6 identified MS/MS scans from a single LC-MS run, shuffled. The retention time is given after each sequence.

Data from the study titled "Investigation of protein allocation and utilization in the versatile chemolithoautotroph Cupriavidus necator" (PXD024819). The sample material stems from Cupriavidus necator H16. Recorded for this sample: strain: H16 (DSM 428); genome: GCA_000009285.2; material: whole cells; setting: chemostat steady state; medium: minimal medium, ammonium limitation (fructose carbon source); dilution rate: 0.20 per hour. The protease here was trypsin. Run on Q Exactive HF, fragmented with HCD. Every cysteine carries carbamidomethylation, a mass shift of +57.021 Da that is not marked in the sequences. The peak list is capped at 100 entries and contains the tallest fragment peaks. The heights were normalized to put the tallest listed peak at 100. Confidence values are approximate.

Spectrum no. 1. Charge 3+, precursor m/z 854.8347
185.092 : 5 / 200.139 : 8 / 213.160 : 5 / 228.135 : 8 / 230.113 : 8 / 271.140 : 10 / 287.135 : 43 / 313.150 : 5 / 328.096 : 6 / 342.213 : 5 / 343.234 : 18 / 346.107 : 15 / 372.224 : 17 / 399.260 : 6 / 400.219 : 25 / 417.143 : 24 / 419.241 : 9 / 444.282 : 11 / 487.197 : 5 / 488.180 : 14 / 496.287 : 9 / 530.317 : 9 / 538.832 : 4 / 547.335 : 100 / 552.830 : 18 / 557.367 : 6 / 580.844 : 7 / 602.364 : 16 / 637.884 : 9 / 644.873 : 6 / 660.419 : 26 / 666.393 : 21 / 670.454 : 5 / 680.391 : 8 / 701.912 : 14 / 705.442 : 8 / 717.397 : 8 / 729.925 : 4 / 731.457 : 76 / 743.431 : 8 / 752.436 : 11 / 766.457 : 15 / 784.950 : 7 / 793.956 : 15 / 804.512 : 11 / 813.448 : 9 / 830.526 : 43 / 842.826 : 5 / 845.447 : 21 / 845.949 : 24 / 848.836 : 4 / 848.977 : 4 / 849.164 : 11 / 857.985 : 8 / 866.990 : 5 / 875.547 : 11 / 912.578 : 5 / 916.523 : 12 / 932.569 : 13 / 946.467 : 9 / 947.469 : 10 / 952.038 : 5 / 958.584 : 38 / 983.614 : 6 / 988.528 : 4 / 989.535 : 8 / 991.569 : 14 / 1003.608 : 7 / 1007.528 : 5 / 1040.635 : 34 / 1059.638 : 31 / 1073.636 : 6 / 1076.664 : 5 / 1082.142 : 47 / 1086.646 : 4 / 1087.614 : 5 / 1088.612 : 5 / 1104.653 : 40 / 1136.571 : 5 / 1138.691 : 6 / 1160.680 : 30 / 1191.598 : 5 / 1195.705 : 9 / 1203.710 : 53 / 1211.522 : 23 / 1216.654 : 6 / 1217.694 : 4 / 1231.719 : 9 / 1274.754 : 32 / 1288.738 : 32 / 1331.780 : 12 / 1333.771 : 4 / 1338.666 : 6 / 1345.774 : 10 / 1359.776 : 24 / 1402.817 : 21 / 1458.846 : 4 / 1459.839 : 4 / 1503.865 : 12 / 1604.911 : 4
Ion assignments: y4 = 547.335, y5 = 660.419, y6 = 731.457, y7 = 830.526, y8 = 958.584, y9 = 1059.638, y9++ = 530.317, y10 = 1160.680, y10++ = 580.844, y11 = 1231.719, y12 = 1288.738, y12++ = 644.873, y13 = 1359.776, y13++ = 680.391, y14 = 1458.846, y14++ = 729.925, y21++ = 1082.142, y22++ = 1138.691, y23++ = 1195.705, b3 = 287.135, b4 = 400.219, b7 = 766.457, b10 = 991.569, b10++ = 496.287, b11 = 1104.653, b11++ = 552.830, b12++ = 602.364, b13 = 1274.754, b13++ = 637.884, b14 = 1331.780, b14++ = 666.393, b15 = 1402.817, b15++ = 701.912, b16 = 1503.865, b16++ = 752.436, b17 = 1604.911, b18++ = 866.990, b19++ = 916.523, b20++ = 952.038, y21-NH3++ = 1073.636, b11-H2O = 1086.646, b16-H2O++ = 743.431, b17-H2O++ = 793.956, b18-H2O++ = 857.985, a4 = 372.224, a11 = 1076.664, p-H2O+++ = 848.836, p-NH3+++ = 849.164, int(NL-CO) = 200.139, int(IV) = 213.160, int(NL) = 228.135, int(TQ) = 230.113, y14 iso1 = 1459.839
Candidates:
* TANLPLRPGAIVAGATTQVAIPFRK	secure, 99%
Retention time: 47.5 min

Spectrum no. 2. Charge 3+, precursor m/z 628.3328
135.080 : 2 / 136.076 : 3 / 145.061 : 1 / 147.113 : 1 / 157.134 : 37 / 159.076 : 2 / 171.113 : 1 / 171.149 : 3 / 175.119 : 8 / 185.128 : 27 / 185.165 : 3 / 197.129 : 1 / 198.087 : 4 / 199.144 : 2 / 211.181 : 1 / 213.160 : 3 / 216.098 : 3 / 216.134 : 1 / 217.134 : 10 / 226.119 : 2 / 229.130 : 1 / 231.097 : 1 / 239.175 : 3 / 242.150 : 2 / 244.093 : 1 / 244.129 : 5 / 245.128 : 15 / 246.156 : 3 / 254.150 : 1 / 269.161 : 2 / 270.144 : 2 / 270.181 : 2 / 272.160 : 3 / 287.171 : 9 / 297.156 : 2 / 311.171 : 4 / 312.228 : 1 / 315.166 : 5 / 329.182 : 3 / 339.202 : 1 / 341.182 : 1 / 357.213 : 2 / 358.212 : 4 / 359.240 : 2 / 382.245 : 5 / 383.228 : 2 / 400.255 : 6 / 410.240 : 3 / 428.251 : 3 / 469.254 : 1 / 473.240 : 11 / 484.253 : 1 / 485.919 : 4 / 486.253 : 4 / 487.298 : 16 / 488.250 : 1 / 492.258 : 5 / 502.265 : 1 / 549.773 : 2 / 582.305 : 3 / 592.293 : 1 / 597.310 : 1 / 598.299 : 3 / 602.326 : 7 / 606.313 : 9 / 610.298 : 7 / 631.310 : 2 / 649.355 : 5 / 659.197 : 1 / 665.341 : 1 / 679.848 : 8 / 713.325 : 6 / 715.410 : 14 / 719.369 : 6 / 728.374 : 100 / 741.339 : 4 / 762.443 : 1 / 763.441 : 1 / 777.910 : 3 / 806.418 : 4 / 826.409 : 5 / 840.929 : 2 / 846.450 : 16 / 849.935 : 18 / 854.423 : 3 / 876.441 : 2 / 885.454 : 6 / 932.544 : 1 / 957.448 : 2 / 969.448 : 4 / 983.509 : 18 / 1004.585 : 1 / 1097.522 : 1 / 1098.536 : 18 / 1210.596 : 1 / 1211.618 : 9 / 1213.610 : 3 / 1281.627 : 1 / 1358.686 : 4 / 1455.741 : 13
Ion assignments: y1 = 175.119, y2 = 246.156, y3 = 359.240, y4 = 487.298, y5 = 602.326, y6 = 715.410, y6++ = 358.212, y7 = 846.450, y8 = 983.509, y8++ = 492.258, y9 = 1098.536, y9++ = 549.773, y10 = 1211.618, y10++ = 606.313, y11 = 1358.686, y11++ = 679.848, y12 = 1455.741, y12++ = 728.374, y13++ = 777.910, y14++ = 806.418, y15++ = 849.935, y16++ = 885.454, b2 = 185.128, b3 = 272.160, b4 = 329.182, b5 = 428.251, y2-NH3 = 229.130, y10-H2O++ = 597.310, y12-H2O++ = 719.369, y15-H2O++ = 840.929, y16-H2O++ = 876.441, b3-H2O = 254.150, b4-H2O = 311.171, b5-H2O = 410.240, a2 = 157.134, a5 = 400.255, int(SG) = 145.061, int(AS) = 159.076, int(VP) = 197.129, int(ASG-H2O) = 198.087, int(ASG) = 216.098, int(PF-CO) = 217.134, int(SGV-H2O) = 226.119, int(QI) = 242.150, int(DQ) = 244.093, int(SGV) = 244.129, int(PF) = 245.128, int(ASGV) = 315.166, int(SGVP) = 341.182, int(PFLD) = 473.240, int(PFLDH) = 610.298, int(PFLDHM) = 741.339
Candidates:
* LASGVPFLDHMLDQIAR	secure, 99%
Likely co-fragmented peptide: VVTEYLTAAGLLPYLEK (3+, m/z 627.35): y1 = 147.113, b2 = 199.144, b5 = 592.293, y5 = 649.355, y6 = 762.443, y8 = 932.544
Retention time: 64.3 min

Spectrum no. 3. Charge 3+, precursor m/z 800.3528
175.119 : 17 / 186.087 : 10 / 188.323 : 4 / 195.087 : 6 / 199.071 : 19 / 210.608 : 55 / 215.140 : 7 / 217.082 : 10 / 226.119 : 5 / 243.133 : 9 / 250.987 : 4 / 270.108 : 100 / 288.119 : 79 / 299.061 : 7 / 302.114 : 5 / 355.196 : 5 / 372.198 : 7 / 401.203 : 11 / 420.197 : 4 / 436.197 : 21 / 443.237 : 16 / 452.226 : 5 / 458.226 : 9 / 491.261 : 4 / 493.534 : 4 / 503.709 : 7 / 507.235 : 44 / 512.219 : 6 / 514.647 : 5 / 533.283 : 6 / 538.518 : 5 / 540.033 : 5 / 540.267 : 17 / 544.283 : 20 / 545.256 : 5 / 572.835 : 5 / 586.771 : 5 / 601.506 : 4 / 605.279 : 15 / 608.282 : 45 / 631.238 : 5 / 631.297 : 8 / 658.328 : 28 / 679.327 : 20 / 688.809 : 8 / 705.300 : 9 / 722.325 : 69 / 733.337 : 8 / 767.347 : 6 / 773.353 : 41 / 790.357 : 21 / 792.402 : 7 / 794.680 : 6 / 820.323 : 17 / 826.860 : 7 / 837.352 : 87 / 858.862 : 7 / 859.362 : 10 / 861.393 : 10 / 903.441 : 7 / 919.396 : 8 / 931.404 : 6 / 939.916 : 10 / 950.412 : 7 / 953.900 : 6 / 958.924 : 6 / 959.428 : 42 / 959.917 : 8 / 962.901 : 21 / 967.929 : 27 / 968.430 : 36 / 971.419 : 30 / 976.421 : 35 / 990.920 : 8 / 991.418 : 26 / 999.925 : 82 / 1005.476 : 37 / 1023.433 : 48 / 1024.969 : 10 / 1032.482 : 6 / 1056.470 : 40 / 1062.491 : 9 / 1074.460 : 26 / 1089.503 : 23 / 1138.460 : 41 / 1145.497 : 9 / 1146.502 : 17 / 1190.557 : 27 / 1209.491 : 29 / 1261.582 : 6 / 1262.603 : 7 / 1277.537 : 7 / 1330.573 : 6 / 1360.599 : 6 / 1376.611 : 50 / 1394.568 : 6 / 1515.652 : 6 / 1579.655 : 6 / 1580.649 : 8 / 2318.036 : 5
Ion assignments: y1 = 175.119, y3 = 436.197, y4 = 507.235, y5 = 608.282, y6 = 722.325, y7 = 837.352, y8 = 1023.433, y8++ = 512.219, y9 = 1138.460, y10 = 1209.491, y12 = 1394.568, y14 = 1579.655, y15++ = 858.862, y17++ = 971.419, y18++ = 999.925, y19++ = 1056.470, b3 = 288.119, b4 = 401.203, b5 = 458.226, b10 = 1005.476, b11 = 1062.491, b12 = 1190.557, b13 = 1261.582, b13++ = 631.297, b14 = 1376.611, b14++ = 688.809, y3-CH4SO = 372.198, y4-CH4SO = 443.237, y5-CH4SO = 544.283, y6-CH4SO = 658.328, y6-NH3 = 705.300, y7-CH4SO = 773.353, y7-NH3 = 820.323, y8-CH4SO = 959.428, y8-NH3++ = 503.709, y9-CH4SO = 1074.460, y10-CH4SO = 1145.497, y12-CH4SO = 1330.573, y14-CH4SO = 1515.652, y15-CH4SO++ = 826.860, y17-NH3++ = 962.901, y18-CH4SO++ = 967.929, y18-H2O++ = 990.920, y18-NH3++ = 991.418, b3-H2O = 270.108, b12-H2O++ = 586.771, p-NH3+++ = 794.680, int(GQ) = 186.087, int(HG) = 195.087, int(SE-H2O) = 199.071, int(EL-CO) = 215.140, int(SE) = 217.082, int(PQ) = 226.119, int(EL) = 243.133, int(DW) = 302.114, int(GPQH) = 420.197, int(PQHGQG) = 605.279, y15++ iso1 = 859.362, y18-CH4SO++ iso1 = 968.430, y14 iso1 = 1580.649
Candidates:
* ASELGPQHGQGQADWDNTANM[Oxidation]R	secure, 99%
Retention time: 25.0 min

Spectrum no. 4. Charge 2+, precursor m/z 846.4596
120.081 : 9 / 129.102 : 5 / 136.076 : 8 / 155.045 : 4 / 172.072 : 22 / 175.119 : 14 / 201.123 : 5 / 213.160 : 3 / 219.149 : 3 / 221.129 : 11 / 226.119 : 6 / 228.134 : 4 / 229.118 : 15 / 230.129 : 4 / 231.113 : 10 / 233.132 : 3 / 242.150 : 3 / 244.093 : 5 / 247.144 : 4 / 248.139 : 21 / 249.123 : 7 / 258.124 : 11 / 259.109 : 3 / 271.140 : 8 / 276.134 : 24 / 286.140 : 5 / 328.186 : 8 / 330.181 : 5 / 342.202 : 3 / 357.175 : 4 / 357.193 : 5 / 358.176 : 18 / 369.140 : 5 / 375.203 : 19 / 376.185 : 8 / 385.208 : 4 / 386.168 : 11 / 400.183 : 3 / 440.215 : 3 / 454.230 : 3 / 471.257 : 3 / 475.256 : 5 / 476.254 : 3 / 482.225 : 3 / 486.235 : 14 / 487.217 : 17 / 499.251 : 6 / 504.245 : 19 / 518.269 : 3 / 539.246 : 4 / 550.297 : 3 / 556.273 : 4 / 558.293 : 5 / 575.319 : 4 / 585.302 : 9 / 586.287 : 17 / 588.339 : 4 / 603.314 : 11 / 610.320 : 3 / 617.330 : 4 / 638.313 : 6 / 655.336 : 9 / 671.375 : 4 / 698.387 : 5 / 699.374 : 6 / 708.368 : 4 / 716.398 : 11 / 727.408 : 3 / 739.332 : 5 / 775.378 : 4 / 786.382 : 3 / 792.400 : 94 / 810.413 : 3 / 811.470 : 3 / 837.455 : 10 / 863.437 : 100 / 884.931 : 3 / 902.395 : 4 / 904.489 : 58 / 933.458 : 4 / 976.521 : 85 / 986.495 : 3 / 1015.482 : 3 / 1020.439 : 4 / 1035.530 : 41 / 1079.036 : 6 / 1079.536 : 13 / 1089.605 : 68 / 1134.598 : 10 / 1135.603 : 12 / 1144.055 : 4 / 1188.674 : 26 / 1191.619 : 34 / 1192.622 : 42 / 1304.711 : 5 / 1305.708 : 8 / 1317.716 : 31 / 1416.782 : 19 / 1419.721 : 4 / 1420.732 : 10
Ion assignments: y1 = 175.119, y8 = 792.400, y9 = 863.437, y10 = 976.521, y11 = 1089.605, y12 = 1188.674, y13 = 1317.716, y14 = 1416.782, b2 = 276.134, b3 = 375.203, b4 = 504.245, b5 = 603.314, b6 = 716.398, y8-NH3 = 775.378, b2-H2O = 258.124, b2-NH3 = 259.109, b3-H2O = 357.193, b3-NH3 = 358.176, b4-H2O = 486.235, b4-NH3 = 487.217, b5-H2O = 585.302, b5-NH3 = 586.287, b6-H2O = 698.387, b6-NH3 = 699.374, b7-H2O = 811.470, a2 = 248.139, a4 = 476.254, a5 = 575.319, p-H2O++ = 837.455, int(VE-CO) = 201.123, int(VL) = 213.160, int(FV-CO) = 219.149, int(VE) = 229.118, int(FV) = 247.144, int(VEV) = 328.186, int(EVL) = 342.202, int(FVE) = 376.185, int(FVEV) = 475.256, imm. F = 120.081
Candidates:
* QFVEVLIAPSFSAGAR	secure, 99%
Likely co-fragmented peptide: GNVDLGVMPVSAFVER (2+, m/z 845.43): b2 = 172.072, b3 = 271.140, b4 = 386.168, b5 = 499.251, y4 = 550.297, b6 = 556.273, y6 = 708.368, b8 = 786.382, y8 = 904.489, y9 = 1035.530, y10 = 1134.598, y11 = 1191.619, y12 = 1304.711, y13 = 1419.721
Retention time: 56.4 min

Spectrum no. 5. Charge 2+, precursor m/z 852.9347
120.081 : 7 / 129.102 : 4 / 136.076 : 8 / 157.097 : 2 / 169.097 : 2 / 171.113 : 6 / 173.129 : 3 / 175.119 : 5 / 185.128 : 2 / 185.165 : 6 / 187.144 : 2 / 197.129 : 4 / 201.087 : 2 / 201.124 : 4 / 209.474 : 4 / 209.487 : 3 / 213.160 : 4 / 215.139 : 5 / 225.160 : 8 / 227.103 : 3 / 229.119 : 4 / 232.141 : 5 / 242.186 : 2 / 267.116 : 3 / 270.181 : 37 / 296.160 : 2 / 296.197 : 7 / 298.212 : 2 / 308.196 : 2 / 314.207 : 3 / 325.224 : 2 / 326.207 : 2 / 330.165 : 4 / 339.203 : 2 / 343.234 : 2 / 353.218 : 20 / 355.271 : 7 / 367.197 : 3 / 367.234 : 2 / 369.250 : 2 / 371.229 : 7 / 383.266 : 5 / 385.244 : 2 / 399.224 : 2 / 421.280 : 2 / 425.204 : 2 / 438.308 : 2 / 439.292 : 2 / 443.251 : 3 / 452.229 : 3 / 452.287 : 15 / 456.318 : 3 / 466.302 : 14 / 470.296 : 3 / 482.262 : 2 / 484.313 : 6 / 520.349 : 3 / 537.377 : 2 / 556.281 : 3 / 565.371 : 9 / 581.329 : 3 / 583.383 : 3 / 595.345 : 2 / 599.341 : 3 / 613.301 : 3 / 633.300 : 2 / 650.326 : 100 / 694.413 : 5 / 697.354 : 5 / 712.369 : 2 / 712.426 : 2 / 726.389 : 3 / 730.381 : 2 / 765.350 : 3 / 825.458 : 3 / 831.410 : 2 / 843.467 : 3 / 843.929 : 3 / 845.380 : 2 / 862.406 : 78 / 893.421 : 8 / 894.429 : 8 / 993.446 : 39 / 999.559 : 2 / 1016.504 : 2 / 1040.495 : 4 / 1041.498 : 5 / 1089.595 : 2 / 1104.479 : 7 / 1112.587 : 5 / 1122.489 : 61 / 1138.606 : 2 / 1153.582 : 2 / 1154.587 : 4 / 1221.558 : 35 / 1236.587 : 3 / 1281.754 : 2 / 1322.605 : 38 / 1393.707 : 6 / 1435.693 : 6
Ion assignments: y1 = 175.119, y2 = 232.141, y4 = 452.229, y6 = 650.326, y7 = 765.350, y8 = 862.406, y9 = 993.446, y10 = 1122.489, y11 = 1221.558, y12 = 1322.605, y13 = 1435.693, b2 = 171.113, b3 = 270.181, b4 = 383.266, b5 = 484.313, b6 = 583.383, b7 = 712.426, b8 = 843.467, y6-NH3 = 633.300, y8-NH3 = 845.380, y10-H2O = 1104.479, b5-H2O = 466.302, b6-H2O = 565.371, b7-H2O = 694.413, b8-H2O = 825.458, a3 = 242.186, a4 = 355.271, a5 = 456.318, p-H2O++ = 843.929, int(GV-CO) = 129.102, int(GV) = 157.097, int(TV-CO) = 173.129, int(VL-CO) = 185.165, int(LT-CO) = 187.144, int(LT-H2O) = 197.129, int(TV) = 201.124, int(VL) = 213.160, int(LT) = 215.139, int(VE) = 229.119, int(VLT-H2O) = 296.197, int(VLT) = 314.207, int(TVE) = 330.165, int(GVLT) = 371.229, int(LTVE) = 443.251, imm. Y = 136.076
Candidates:
* LGVLTVEMPDPTGYGR	secure, 99%
Retention time: 53.9 min

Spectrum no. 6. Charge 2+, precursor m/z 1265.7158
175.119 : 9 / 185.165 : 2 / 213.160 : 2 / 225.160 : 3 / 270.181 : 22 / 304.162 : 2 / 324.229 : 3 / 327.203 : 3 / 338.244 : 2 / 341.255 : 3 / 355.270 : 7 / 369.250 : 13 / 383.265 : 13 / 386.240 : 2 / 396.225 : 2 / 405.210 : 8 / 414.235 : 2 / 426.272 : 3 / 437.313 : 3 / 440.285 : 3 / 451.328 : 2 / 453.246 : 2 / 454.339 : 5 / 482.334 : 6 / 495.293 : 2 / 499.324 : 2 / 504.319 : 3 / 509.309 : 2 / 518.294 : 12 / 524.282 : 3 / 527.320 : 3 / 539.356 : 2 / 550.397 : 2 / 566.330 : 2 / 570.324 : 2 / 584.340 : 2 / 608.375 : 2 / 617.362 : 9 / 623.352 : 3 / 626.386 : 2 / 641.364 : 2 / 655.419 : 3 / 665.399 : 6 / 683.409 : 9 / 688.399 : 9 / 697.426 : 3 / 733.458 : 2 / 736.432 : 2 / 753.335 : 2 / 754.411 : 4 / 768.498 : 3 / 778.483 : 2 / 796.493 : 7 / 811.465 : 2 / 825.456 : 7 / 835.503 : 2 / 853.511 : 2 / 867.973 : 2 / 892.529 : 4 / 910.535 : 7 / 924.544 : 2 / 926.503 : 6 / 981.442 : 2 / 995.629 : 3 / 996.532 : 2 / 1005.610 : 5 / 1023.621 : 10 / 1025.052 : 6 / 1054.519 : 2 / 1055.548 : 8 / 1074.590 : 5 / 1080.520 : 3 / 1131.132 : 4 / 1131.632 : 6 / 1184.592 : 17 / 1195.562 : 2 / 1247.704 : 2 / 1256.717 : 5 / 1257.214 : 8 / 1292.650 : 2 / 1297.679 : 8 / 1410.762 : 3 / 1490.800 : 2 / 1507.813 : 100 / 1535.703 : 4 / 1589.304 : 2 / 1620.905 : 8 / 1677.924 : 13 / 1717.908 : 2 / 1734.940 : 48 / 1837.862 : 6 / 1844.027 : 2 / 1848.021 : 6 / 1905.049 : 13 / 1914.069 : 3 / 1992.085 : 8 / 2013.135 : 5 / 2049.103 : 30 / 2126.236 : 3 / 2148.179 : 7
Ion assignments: y1 = 175.119, y2 = 304.162, y3 = 405.210, y4 = 518.294, y5 = 617.362, y6 = 688.399, y7 = 825.456, y8 = 926.503, y9 = 1055.548, y10 = 1184.592, y11 = 1297.679, y12 = 1410.762, y13 = 1507.813, y13++ = 754.411, y14 = 1620.905, y15 = 1677.924, y16 = 1734.940, y16++ = 867.973, y17 = 1848.021, y18 = 1905.049, y19 = 1992.085, y20 = 2049.103, y20++ = 1025.052, y21 = 2148.179, y21++ = 1074.590, y22++ = 1131.132, b3 = 270.181, b4 = 383.265, b5 = 482.334, b6 = 539.356, b7 = 626.386, b8 = 683.409, b9 = 796.493, b10 = 853.511, b11 = 910.535, b12 = 1023.621, b20 = 1914.069, b21 = 2013.135, b22 = 2126.236, y16-NH3 = 1717.908, b7-H2O = 608.375, b8-H2O = 665.399, b9-H2O = 778.483, b10-H2O = 835.503, b11-H2O = 892.529, b12-H2O = 1005.610, a4 = 355.270, a5 = 454.339, a8 = 655.419, a9 = 768.498, a12 = 995.629, p-H2O++ = 1256.717, p-NH3++ = 1257.214, int(VL-CO) = 185.165, int(VL) = 213.160, int(LPL) = 324.229, int(GVLV) = 369.250, int(LPLI) = 437.313, y22++ iso1 = 1131.632
Candidates:
* IGVLVGSGIGGLPLIEETHAVLTER	secure, 99%
Retention time: 62.5 min